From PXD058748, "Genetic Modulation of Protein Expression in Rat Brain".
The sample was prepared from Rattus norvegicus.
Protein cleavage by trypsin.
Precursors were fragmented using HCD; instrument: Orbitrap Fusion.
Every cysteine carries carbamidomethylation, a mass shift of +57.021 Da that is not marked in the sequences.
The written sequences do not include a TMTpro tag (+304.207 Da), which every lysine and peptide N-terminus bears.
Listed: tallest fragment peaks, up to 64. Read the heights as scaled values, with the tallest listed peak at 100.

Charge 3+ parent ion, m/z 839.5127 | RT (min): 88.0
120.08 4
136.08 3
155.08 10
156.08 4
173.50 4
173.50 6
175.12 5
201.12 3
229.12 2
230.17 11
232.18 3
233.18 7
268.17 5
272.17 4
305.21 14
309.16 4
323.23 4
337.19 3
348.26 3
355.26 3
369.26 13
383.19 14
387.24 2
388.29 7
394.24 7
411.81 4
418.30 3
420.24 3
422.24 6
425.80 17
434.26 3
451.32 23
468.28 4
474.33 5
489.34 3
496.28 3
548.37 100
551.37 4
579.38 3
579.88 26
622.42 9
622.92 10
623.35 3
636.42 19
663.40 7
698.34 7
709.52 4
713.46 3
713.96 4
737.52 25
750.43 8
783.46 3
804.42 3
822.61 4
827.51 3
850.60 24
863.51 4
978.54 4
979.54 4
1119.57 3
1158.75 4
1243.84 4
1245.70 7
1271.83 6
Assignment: KLPPGGIPGIDLSDPK [0.99]
PTMs: only the fixed ones
Molecular formula: C97[13C]21H197N21[15N]6O31
Theoretical neutral mass: 2515.5195 Da
Explained intensity: 74%
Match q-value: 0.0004
From protein: Transcription factor YY2 (Yy1, Q8CHJ4)
Precursor neutral mass: 2515.516 Da
Peak identities:
120.08 4 n/a
136.08 3 n/a
155.08 10 int(PG)
156.08 4 n/a
173.50 4 n/a
173.50 6 n/a
175.12 5 n/a
201.12 3 int(LS)
229.12 2 int(ID)
230.17 11 n/a
232.18 3 n/a
233.18 7 n/a
268.17 5 int(GIP)
272.17 4 n/a
305.21 14 whole tag
309.16 4 int(PPGG)
323.23 4 n/a
337.19 3 n/a
348.26 3 n/a
355.26 3 n/a
369.26 13 b(1)(2+)
383.19 14 int(PGID)
387.24 2 n/a
388.29 7 n/a
394.24 7 n/a
411.81 4 n/a
418.30 3 n/a
420.24 3 n/a
422.24 6 int(PPGGI)
425.80 17 b(2)(2+)
434.26 3 n/a
451.32 23 y(1)
468.28 4 n/a
474.33 5 b(3)(2+)
489.34 3 n/a
496.28 3 int(PGIDL)
548.37 100 y(2)
551.37 4 b(5)(2+)
579.38 3 n/a
579.88 26 b(6)(2+)
622.42 9 n/a
622.92 10 n/a
623.35 3 y(9)(2+)
636.42 19 b(7)(2+)
663.40 7 y(3)
698.34 7 n/a
709.52 4 a(1)
713.46 3 b(9)(2+)
713.96 4 b(9)(2+) iso1
737.52 25 b(1)
750.43 8 y(4)
783.46 3 n/a
804.42 3 n/a
822.61 4 a(2)
827.51 3 b(11)(2+)
850.60 24 b(2)
863.51 4 y(5)
978.54 4 y(6)
979.54 4 y(6) iso1
1119.57 3 n/a
1158.75 4 b(6)
1243.84 4 a(7)
1245.70 7 y(9)
1271.83 6 b(7)